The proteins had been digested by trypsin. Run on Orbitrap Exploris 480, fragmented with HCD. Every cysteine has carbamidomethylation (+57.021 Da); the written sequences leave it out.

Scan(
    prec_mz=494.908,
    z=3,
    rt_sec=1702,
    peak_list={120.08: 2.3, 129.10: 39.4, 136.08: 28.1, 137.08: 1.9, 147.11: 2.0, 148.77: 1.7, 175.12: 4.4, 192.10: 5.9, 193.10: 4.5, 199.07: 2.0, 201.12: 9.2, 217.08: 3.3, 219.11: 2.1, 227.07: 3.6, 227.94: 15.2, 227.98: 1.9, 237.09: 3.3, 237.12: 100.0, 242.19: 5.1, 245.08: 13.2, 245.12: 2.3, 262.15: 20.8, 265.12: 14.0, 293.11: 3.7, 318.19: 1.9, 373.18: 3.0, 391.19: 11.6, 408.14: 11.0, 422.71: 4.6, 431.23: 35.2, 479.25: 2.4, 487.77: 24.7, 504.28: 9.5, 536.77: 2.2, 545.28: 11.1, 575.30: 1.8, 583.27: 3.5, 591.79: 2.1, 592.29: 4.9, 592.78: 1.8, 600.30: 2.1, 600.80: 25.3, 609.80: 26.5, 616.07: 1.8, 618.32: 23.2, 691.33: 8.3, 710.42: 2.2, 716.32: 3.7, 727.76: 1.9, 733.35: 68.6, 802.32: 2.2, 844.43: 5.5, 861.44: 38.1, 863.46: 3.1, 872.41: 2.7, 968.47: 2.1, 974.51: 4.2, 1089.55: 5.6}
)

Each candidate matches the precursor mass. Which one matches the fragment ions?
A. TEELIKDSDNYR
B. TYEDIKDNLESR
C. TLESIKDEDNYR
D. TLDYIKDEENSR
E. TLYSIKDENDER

B = TYEDIKDNLESR. For the b and y ions, the match counts are 2 for A, 14 for B, 2 for C, 3 for D and 2 for E.

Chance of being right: 99%
Peak annotations: y1 175.12 | y2 262.15 | y3 391.19 | y4 504.28 | y5 618.32 | y6 733.35 | y7 861.44 | y7++ 431.23 | y8++ 487.77 | y9 1089.55 | y9++ 545.28 | y10++ 609.80 | y11++ 691.33 | b2 265.12 | y2-NH3 245.12 | y3-H2O 373.18 | y5-H2O 600.30 | y6-NH3 716.32 | y7-NH3++ 422.71 | y9-NH3++ 536.77 | y10-H2O++ 600.80 | a2 237.12 | internal ES-H2O 199.07 | internal ES 217.08 | internal ED-H2O 227.07 | internal IK 242.19 | internal ED 245.08 | internal YE 293.11 | Y immonium 136.08 | Y immonium isotope 137.08